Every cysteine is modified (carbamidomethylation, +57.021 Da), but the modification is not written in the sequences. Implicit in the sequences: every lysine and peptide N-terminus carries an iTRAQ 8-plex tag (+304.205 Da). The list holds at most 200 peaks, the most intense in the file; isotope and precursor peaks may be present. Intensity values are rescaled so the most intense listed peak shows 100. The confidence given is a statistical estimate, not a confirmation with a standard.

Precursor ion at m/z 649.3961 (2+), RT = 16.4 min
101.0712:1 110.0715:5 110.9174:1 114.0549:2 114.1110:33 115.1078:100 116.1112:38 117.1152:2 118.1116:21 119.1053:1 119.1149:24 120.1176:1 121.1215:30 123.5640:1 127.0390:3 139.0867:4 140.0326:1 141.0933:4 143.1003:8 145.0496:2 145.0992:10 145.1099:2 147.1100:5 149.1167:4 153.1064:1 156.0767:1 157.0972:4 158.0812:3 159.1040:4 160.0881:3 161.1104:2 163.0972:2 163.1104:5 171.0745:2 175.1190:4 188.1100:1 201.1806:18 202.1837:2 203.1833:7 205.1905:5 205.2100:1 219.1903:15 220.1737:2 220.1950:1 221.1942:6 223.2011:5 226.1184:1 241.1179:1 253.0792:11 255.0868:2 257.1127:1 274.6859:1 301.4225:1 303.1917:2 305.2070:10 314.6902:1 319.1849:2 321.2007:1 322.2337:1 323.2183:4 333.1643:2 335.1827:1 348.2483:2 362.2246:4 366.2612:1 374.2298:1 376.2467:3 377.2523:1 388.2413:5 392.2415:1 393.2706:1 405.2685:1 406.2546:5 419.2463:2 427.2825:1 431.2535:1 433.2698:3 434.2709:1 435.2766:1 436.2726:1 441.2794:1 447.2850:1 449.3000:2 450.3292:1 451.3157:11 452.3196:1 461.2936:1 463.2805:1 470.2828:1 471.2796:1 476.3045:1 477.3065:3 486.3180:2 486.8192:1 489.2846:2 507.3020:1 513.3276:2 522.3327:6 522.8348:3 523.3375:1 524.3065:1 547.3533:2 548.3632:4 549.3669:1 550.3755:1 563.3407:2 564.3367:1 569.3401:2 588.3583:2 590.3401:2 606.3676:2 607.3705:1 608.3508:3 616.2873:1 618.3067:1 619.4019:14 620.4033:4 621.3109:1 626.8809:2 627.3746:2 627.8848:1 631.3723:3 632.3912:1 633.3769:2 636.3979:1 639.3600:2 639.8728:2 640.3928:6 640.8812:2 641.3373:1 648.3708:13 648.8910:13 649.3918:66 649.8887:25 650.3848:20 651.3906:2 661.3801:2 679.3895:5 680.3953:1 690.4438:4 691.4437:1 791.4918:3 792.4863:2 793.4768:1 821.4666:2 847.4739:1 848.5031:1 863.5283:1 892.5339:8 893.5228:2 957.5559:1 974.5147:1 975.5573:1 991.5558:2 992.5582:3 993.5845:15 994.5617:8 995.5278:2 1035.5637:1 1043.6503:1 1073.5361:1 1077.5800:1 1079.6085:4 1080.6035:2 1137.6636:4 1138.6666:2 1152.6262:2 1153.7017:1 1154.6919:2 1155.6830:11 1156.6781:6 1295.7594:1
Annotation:
mz,ion
451.3157,y1
619.4019,y3
690.4438,y4
791.4918,y5
892.5339,y6
406.2546,b1
507.3020,b2
608.3508,b3
679.3895,b4
847.4739,b6
590.3401,b3-H2O
661.3801,b4-H2O
651.3906,a4
640.3928,p-H2O^2
649.3918,p^2
114.1110,reporter ion
115.1078,reporter ion
116.1112,reporter ion
117.1152,reporter ion
118.1116,reporter ion
119.1053,reporter ion
119.1149,reporter ion
120.1176,reporter ion
121.1215,reporter ion
452.3196,y1 13C
620.4033,y3 13C
649.8887,p^2 13C
650.3848,p^2 13C2
680.3953,b4 13C
691.4437,y4 13C
Rank 1: TTTAPAK
Confidence: 95%
Alternatives: none found
Modifications: only the fixed ones; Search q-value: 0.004; Taxon: Penaeus vannamei

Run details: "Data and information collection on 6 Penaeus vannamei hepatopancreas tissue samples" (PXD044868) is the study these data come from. The sample originates from Penaeus vannamei. Experimental condition: material: hepatopancreas; treatment: white spot syndrome virus infection; time: 12 h post infection. enzyme=trypsin. Acquired on Q Exactive HF.